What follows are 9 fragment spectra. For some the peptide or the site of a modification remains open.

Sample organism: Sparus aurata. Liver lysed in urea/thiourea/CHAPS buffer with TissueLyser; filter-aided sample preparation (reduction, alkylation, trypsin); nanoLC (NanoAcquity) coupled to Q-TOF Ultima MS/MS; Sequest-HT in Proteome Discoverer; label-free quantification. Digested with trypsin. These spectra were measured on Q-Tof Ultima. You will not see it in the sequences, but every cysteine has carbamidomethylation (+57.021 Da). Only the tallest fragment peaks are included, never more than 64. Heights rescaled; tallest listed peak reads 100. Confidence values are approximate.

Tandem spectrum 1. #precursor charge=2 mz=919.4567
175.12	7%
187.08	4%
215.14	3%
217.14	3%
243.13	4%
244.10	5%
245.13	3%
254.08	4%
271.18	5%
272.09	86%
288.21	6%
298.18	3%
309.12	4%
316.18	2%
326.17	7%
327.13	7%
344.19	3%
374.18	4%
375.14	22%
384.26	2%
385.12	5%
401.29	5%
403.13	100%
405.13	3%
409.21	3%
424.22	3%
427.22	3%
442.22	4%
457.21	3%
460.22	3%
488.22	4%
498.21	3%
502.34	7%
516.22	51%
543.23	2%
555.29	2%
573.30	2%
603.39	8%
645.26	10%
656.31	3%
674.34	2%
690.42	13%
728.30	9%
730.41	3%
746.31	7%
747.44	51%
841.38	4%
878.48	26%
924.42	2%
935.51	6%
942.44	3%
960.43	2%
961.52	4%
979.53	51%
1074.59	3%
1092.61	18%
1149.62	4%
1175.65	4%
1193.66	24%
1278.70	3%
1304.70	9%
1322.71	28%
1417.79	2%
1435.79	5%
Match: [+27.9949]-GGEMIETLTMGSTTLIR - strong, 85%; or something unlisted - very weak, 15%
Chemical formula: C76H132N20O28S2
Measured neutral mass: 1836.899 Da
Explained peaks: 175.12 = y1 | 187.08 = int(GE) | 215.14 = int(TL) | 217.14 = int(MI-CO) | 243.13 = int(IE) | 244.10 = a3 | 245.13 = int(MI) | 254.08 = b3-H2O | 271.18 = y2-NH3 | 272.09 = b3 | 288.21 = y2 | 298.18 = int(TLT-H2O) | 316.18 = int(TLT) | 326.17 = int(IET-H2O) | 344.19 = int(IET) | 374.18 = int(EMI) | 375.14 = a4 | 384.26 = y3-NH3 | 385.12 = b4-H2O | 401.29 = y3 | 403.13 = b4 | 488.22 = a5 | 498.21 = b5-H2O | 502.34 = y4 | 516.22 = b5 | 603.39 = y5 | 645.26 = b6 | 690.42 = y6 | 728.30 = b7-H2O | 730.41 = y7-NH3 | 746.31 = b7 | 747.44 = y7 | 841.38 = b8-H2O | 878.48 = y8 | 942.44 = b9-H2O | 960.43 = b9 | 961.52 = y9-H2O | 979.53 = y9 | 1074.59 = y10-H2O | 1092.61 = y10 | 1175.65 = y11-H2O | 1193.66 = y11 | 1304.70 = y12-H2O | 1322.71 = y12 | 1417.79 = y13-H2O | 1435.79 = y13

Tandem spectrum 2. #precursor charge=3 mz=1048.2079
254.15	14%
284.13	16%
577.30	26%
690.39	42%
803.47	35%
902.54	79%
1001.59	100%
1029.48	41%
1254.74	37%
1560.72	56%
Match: [+27.9949]-ILAHNLIVVIASYFPADFTPEAHVSFDK - very weak, 35%; or something unlisted - moderate, 65%
Measured neutral mass: 3141.602 Da
Explained peaks: 577.30 = b5 | 690.39 = b6 | 803.47 = b7 | 902.54 = b8 | 1001.59 = b9 | 1029.48 = y9 | 1254.74 = b12-H2O | 1560.72 = y14

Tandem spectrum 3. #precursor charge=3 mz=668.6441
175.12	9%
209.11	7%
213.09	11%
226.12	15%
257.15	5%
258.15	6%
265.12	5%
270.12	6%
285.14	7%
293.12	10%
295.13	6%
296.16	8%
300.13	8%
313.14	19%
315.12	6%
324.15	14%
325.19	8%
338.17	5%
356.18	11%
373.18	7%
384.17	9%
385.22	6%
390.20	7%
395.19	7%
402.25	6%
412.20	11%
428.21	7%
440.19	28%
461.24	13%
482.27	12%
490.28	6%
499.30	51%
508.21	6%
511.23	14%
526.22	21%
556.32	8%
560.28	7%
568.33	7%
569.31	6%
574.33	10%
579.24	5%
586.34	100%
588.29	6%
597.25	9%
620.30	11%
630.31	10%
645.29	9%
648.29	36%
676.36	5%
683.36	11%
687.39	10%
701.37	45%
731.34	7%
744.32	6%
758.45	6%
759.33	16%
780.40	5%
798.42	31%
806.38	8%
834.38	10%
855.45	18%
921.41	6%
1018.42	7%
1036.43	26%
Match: [+27.9949]-TYFAHWSDLGPDSPQVR - strong, 90%
Chemical formula: C91H126N24O28
Measured neutral mass: 2002.910 Da
Explained peaks: 175.12 = y1 | 209.11 = int(AH) | 213.09 = int(PD) | 226.12 = int(PQ) | 265.12 = a2 | 270.12 = int(GPD) | 293.12 = b2 | 296.16 = int(HW-CO) | 300.13 = int(PDS) | 324.15 = int(HW) | 356.18 = int(FAH) | 373.18 = int(SDLG) | 385.22 = y3-NH3 | 395.19 = int(AHW) | 402.25 = y3 | 412.20 = a3 | 440.19 = b3 | 482.27 = y4-NH3 | 499.30 = y4 | 511.23 = b4 | 526.22 = int(HWSD) | 568.33 = y5-H2O | 569.31 = y5-NH3 | 586.34 = y5 | 620.30 = a5 | 648.29 = b5 | 683.36 = y6-H2O | 701.37 = y6 | 744.32 = b13-H2O²⁺ | 780.40 = y7-H2O | 798.42 = y7 | 806.38 = a6 | 834.38 = b6 | 855.45 = y8 | 921.41 = b7 | 1018.42 = b8-H2O | 1036.43 = b8

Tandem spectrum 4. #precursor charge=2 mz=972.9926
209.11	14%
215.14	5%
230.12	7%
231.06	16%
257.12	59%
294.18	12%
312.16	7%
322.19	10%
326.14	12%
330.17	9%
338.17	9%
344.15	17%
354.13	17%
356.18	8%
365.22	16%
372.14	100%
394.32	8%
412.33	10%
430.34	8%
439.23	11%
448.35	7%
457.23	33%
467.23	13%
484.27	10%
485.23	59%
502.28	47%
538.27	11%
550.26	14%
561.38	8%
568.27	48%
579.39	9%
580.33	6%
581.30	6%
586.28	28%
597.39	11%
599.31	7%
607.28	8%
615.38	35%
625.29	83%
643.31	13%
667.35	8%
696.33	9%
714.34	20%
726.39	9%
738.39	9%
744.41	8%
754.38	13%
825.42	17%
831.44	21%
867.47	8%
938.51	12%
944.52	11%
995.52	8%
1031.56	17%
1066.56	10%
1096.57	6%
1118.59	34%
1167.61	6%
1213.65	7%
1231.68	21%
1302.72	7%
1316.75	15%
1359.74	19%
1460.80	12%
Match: [+27.9949]-IDDLTGALSSLSELHAFK - strong, 90%
Chemical formula: C86H137N21O30
Measured neutral mass: 1943.971 Da
Explained peaks: 209.11 = int(HA) | 215.14 = int(LT) | 230.12 = int(TGA) | 231.06 = int(DD) | 257.12 = b2 | 294.18 = y2 | 312.16 = int(DLT-H2O) | 322.19 = int(LHA) | 330.17 = int(DLT) | 344.15 = a3 | 354.13 = b3-H2O | 356.18 = int(HAF) | 365.22 = y3 | 372.14 = b3 | 457.23 = a4 | 467.23 = int(SELH) | 484.27 = y4-H2O | 485.23 = b4 | 502.28 = y4 | 568.27 = b5-H2O | 586.28 = b5 | 625.29 = b6-H2O | 643.31 = b6 | 696.33 = b7-H2O | 714.34 = b7 | 726.39 = y6-H2O | 744.41 = y6 | 831.44 = y7 | 944.52 = y8 | 1031.56 = y9 | 1096.57 = b11-H2O | 1118.59 = y10 | 1213.65 = y11-H2O | 1231.68 = y11 | 1302.72 = y12 | 1359.74 = y13 | 1460.80 = y14

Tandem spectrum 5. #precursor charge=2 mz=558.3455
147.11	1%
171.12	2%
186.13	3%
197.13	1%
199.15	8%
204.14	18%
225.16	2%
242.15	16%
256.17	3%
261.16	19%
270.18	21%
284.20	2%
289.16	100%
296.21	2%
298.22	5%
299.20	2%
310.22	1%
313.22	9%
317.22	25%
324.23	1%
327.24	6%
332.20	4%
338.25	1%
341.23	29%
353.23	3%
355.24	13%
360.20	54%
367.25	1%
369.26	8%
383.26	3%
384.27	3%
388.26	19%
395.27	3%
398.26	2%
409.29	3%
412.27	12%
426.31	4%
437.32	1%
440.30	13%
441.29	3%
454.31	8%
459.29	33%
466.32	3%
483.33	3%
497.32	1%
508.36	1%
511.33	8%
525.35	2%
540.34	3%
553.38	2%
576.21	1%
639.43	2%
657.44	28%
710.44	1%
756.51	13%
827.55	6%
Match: [+27.9949]-FLAVVVAALGK - strong, 85%; or something unlisted - very weak, 15%
Chemical formula: C54H90N12O13
Measured neutral mass: 1114.676 Da
Explained peaks: 147.11 = y1 | 171.12 = int(AV) | 186.13 = y2-H2O | 199.15 = int(VV) | 204.14 = y2 | 242.15 = int(VAA) | 256.17 = int(AAL) | 261.16 = a2 | 270.18 = int(AVV) | 284.20 = int(LAV) | 289.16 = b2 | 298.22 = int(VVV) | 317.22 = y3 | 332.20 = a3 | 341.23 = int(VVAA) | 355.24 = int(VAAL) | 360.20 = b3 | 369.26 = int(AVVV) | 388.26 = y4 | 540.34 = b5-H2O | 657.44 = y7 | 710.44 = b7-H2O | 756.51 = y8 | 827.55 = y9

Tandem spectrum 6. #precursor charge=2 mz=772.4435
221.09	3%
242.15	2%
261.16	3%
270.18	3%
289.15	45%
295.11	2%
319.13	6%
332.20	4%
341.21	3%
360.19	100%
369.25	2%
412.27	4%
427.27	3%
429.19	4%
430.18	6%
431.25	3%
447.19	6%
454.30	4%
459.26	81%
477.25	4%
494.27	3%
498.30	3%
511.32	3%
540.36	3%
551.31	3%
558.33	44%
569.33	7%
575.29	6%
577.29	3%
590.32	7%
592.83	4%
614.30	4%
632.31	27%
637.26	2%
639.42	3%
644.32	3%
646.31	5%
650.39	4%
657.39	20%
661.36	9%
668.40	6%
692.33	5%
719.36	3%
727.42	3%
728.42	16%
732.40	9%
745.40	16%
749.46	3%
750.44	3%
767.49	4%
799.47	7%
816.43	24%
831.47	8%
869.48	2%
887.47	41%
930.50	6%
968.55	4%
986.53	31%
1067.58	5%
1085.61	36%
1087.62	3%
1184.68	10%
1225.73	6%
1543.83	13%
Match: [+27.9949]-FLAVVVAALGKQYH - strong, 90%
Chemical formula: C74H114N18O18
Measured neutral mass: 1542.872 Da
Explained peaks: 242.15 = int(VAA) | 261.16 = a2 | 270.18 = int(AVV) | 289.15 = b2 | 360.19 = b3 | 369.25 = int(AVVV) | 427.27 = int(LGKQ) | 429.19 = y3-H2O | 447.19 = y3 | 459.26 = b4 | 477.25 = int(GKQY) | 558.33 = b5 | 575.29 = y4 | 632.31 = y5 | 657.39 = b6 | 745.40 = y6 | 799.47 = b8 | 816.43 = y7 | 887.47 = y8 | 986.53 = y9 | 1085.61 = y10 | 1184.68 = y11 | 1225.73 = b12

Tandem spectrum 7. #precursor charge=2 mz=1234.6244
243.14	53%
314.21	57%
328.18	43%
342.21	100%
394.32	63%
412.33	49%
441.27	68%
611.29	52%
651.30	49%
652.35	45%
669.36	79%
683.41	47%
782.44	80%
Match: [+27.9949]-TLVVNNLAFSATEEVLQSTFEK - weak, 40%; or something unlisted - weak, 60%
Measured neutral mass: 2467.234 Da
Explained peaks: 243.14 = b2 | 314.21 = a3 | 342.21 = b3 | 441.27 = b4 | 611.29 = y5 | 652.35 = b6-NH3 | 669.36 = b6 | 782.44 = b7

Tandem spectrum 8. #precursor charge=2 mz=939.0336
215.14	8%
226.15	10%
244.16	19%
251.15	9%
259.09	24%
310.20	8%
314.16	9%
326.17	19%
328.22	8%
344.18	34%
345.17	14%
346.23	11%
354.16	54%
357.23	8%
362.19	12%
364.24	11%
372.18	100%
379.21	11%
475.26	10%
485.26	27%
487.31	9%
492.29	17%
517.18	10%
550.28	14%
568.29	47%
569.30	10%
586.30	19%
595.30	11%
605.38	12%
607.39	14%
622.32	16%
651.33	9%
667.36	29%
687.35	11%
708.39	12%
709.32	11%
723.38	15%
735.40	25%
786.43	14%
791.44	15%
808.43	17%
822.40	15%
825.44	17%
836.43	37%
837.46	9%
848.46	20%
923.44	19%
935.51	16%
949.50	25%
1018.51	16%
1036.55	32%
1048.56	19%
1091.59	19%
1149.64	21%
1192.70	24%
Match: [+27.9949]-ETIITVTGWIQHLIPK - strong, 90%
Chemical formula: C88H141N21O24
Measured neutral mass: 1876.053 Da
Explained peaks: 215.14 = int(TI) | 226.15 = y2-H2O | 244.16 = y2 | 251.15 = int(HL) | 259.09 = b2 | 344.18 = a3 | 354.16 = b3-H2O | 364.24 = int(HLI) | 372.18 = b3 | 379.21 = int(IQH) | 485.26 = b4 | 492.29 = int(IQHL) | 568.29 = b5-H2O | 569.30 = b5-H2O M+1 | 586.30 = b5 | 607.39 = y5 | 667.36 = b6-H2O | 786.43 = b7 | 808.43 = b14-H2O²⁺ | 825.44 = b8-H2O | 1192.70 = y10

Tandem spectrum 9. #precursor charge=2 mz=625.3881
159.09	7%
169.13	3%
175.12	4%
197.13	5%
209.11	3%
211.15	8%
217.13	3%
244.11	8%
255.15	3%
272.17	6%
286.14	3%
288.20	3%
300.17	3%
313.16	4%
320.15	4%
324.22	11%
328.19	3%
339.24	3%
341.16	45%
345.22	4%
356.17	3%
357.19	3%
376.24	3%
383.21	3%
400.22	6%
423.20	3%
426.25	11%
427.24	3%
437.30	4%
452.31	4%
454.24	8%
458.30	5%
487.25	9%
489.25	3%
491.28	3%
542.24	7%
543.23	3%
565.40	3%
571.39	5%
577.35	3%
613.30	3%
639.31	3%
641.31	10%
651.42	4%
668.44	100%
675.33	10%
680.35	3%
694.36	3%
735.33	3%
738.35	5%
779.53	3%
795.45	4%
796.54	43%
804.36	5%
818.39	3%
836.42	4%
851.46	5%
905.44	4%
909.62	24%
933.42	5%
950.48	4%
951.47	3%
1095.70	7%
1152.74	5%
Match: PGWIKPIIIGR - very strong, 99%
Chemical formula: C61H100N16O12
Measured neutral mass: 1248.762 Da
Explained peaks: 159.09 = immonium W | 175.12 = y1 | 211.15 = int(PI) | 244.11 = int(GW) | 272.17 = int(WI-CO) | 300.17 = int(WI) | 313.16 = a3 | 324.22 = int(PII) | 328.19 = y3-NH3 | 339.24 = int(IKP) | 341.16 = b3 | 345.22 = y3 | 357.19 = int(GWI) | 426.25 = a4 | 454.24 = b4 | 458.30 = y4 | 571.39 = y5 | 651.42 = y6-NH3 | 668.44 = y6 | 779.53 = y7-NH3 | 796.54 = y7 | 909.62 = y8 | 1095.70 = y9 | 1152.74 = y10